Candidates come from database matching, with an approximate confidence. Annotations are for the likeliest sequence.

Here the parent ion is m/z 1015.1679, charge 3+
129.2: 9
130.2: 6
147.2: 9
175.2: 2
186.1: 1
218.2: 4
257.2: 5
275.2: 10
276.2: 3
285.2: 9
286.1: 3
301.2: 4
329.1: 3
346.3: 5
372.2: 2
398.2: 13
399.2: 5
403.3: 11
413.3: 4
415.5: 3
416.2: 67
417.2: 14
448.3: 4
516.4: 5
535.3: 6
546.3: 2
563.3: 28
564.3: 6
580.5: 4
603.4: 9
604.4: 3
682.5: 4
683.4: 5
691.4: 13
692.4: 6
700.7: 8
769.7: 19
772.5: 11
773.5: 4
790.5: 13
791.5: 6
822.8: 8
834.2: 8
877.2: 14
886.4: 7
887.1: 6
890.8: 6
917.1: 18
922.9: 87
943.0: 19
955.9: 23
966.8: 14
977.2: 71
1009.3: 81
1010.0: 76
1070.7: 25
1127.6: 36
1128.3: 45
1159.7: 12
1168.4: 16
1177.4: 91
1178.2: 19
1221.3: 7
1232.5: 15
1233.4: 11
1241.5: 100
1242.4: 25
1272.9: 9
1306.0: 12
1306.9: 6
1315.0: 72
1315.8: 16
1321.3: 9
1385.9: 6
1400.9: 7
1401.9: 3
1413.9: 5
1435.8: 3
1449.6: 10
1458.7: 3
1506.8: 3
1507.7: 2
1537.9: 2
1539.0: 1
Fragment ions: 147.2: y_1, 218.2: y_2, 275.2: y_3, 346.3: y_4, 403.3: y_5, 516.4: y_6, 603.4: y_7, 1159.7: y_12, 580.5: y_12 2+, 1272.9: y_13, 1400.9: y_14, 700.7: y_14 2+, 1537.9: y_15, 769.7: y_15 2+, 834.2: y_16 2+, 955.9: y_18 2+, 1127.6: y_21 2+, 1177.4: y_22 2+, 1241.5: y_23 2+, 1315.0: y_24 2+, 922.9: y_25 3+, 977.2: y_26 3+, 416.2: b_3, 563.3: b_4, 691.4: b_5, 790.5: b_6, 1506.8: b_12, 886.4: b_14 2+, 1221.3: b_20 2+, 1321.3: b_22 2+, 1413.9: b_25 2+, 1449.6: b_26 2+, 966.8: b_26 3+, 129.2: y_1-H2O, 257.2: y_3-H2O, 329.1: y_4-NH3, 1168.4: y_22-H2O 2+, 1306.0: y_24-H2O 2+, 398.2: b_3-H2O, 772.5: b_6-H2O, 535.3: a_4, 877.2: y_24 3+ or b_14-H2O 2+, 943.0: b_15 2+ or b_25 3+, 1009.3: precursor-H2O 3+, 399.2: b_3-H2O isotope, 417.2: b_3 isotope, 564.3: b_4 isotope, 604.4: y_7 isotope, 692.4: b_5 isotope, 791.5: b_6 isotope, 1401.9: y_14 isotope, 1507.7: b_12 isotope, 1539.0: y_15 isotope
Suggested sequence: DYHFKVDNDENEHQLSLRTVSLGAGAK
Confidence in the match: 0.99
Formula: C131H203N39O45; Precursor error: +0.8 ppm; Matched intensity: 75%; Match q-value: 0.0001; Precursor neutral mass: 3042.482 Da; Order taken from the database: D7-D9, E10-N11, S16-V20

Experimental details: organism=Homo sapiens. Recorded for this sample: strain: HEK293T; material: cells; extract: GFP-Trap immunoprecipitate, on-bead tryptic digest. The digestion used trypsin. Instrument used: Orbitrap Fusion. Fragmentation used: HCD. Fragment masses are of low resolution, good to about 0.5 m/z.